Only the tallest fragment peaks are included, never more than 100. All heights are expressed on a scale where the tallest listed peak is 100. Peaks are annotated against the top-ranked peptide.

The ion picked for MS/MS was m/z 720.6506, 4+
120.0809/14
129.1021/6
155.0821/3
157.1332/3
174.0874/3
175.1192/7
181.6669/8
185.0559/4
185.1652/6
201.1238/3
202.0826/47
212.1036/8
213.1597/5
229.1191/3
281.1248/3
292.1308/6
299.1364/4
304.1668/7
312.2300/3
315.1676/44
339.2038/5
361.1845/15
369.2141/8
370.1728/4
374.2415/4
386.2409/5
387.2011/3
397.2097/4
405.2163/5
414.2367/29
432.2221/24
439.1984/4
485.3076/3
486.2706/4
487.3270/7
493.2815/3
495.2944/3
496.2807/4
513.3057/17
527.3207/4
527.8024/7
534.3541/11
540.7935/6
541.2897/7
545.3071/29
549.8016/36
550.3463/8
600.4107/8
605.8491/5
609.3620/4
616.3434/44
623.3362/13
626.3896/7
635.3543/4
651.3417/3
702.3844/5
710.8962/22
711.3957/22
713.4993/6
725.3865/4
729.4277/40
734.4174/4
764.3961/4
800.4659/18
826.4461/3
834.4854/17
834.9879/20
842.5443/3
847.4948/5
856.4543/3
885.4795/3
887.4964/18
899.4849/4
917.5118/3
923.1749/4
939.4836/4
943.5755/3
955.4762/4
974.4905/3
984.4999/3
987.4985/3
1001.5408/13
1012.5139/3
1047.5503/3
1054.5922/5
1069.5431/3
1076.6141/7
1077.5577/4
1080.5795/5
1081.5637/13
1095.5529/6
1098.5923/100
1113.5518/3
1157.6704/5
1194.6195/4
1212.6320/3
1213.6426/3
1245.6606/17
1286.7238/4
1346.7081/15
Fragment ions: 120.0809 -> imm(F), 129.1021 -> y1-H2O, 201.1238 -> a2, 229.1191 -> b2, 374.2415 -> y3, 487.3270 -> y4, 600.4107 -> y5, 635.3543 -> b6, 713.4993 -> y6, 764.3961 -> b7, 834.4854 -> y15(2+), 834.9879 -> y15(2+) iso1, 842.5443 -> y7, 1012.5139 -> b9, 1095.5529 -> b10-H2O, 1113.5518 -> b10, 1194.6195 -> b11-H2O, 1212.6320 -> b11, 1213.6426 -> b11 iso1, 1286.7238 -> y11
Candidate sequences: {"IDGVLHEFTTVPGVKEDVTEIILNLK": "90%"}
PTMs: none
Intensity explained: 13%
Bond coverage: 12 of 25
Source protein: DNA-directed RNA polymerase subunit alpha (rpoA, P9WGZ1)
Taxon: Mycobacterium tuberculosis
Observed mass: 2878.573 Da

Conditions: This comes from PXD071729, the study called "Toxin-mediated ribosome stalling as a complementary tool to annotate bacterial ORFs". The sample was obtained from Mycobacterium tuberculosis H37Rv. The protein sample was treated with trypsin for digestion. Mass spectrometer used: Orbitrap Eclipse.